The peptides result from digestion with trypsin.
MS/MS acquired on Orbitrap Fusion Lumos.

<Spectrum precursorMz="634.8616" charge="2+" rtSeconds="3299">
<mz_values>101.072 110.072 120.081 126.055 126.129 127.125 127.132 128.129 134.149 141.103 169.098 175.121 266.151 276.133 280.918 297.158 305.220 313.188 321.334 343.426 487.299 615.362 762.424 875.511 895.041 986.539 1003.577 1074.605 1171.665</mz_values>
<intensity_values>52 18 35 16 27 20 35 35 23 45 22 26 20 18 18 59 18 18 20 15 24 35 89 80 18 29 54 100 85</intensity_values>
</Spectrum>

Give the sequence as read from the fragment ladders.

Precursor at m/z 634.8616 and 2+, hence neutral mass 1267.709 Da.

y series | from C-terminus | start H2O + H+ (19.018):
y1 175.121: +156.103 = R
y? 487.299: +312.178 = a gap (residues unknown)
y? 615.362: +128.063 = Q
y? 762.424: +147.062 = F
y? 875.511: +113.087 = L/I
y? 1003.577: +128.066 = Q
y? 1074.605: +71.028 = A
y? 1171.665: +97.060 = P
MH+ exceeds the last y ion by 97.05, corresponding to P

That gives PPAQLFQ{312.178}R; these steps do not settle the rest. L is written for L/I.

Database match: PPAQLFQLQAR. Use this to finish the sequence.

312.178 = LQA (calculated 312.180)
Calculated mass 1267.704 Da; observed 1267.709 Da.

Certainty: 99%
Ion assignments: y1 175.121 | y4 487.299 | y5 615.362 | y6 762.424 | y7 875.511 | y8 1003.577 | y9 1074.605 | y10 1171.665 | b3 266.151 | y8-17 986.539 | PA-28 internal 141.103 | PA internal 169.098 | FQ internal 276.133 | PAQ internal 297.158 | AQL internal 313.188 | Imm-Q 101.072 | Imm-F 120.081